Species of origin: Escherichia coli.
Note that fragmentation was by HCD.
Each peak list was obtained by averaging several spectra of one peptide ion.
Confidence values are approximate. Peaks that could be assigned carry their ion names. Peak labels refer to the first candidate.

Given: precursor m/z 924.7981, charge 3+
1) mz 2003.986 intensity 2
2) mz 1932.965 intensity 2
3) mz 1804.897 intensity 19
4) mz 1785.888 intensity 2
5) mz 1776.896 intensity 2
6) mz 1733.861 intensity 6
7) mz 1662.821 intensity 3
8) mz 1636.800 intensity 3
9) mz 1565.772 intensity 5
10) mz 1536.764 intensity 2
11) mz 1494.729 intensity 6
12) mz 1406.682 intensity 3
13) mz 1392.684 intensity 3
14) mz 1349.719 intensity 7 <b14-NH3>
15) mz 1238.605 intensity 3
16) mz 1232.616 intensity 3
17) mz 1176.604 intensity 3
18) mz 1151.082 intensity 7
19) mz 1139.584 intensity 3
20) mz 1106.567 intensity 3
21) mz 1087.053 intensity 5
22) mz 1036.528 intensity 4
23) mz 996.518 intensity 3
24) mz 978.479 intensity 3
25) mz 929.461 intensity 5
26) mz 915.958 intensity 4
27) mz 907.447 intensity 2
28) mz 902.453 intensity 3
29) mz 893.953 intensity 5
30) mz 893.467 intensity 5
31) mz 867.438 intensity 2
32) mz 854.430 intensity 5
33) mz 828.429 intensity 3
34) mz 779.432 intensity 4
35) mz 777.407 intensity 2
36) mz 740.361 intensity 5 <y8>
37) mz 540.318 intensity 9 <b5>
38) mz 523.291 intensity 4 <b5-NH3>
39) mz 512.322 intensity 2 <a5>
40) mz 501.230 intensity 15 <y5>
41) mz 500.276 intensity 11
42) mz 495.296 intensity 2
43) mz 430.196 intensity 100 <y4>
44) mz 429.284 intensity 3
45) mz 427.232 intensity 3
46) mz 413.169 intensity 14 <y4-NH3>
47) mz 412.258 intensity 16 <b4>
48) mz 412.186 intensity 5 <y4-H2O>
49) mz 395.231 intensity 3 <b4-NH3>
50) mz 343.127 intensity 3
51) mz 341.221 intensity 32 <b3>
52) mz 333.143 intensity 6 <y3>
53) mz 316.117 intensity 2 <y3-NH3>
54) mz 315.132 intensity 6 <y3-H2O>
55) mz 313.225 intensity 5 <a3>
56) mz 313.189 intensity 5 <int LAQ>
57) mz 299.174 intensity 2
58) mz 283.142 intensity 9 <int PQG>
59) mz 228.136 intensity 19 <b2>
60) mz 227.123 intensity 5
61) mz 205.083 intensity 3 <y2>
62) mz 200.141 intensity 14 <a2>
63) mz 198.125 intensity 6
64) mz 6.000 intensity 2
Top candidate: NLLAQPAAGTTEAKPAPQGDTPAAAPQGE [0.90]
Mods: none | Formula: C118H190N34O43 | Calculated mass: 2771.3726 Da | Residues whose order the peaks leave open: N1-L2, P6-T21, P22-A24, G28-E29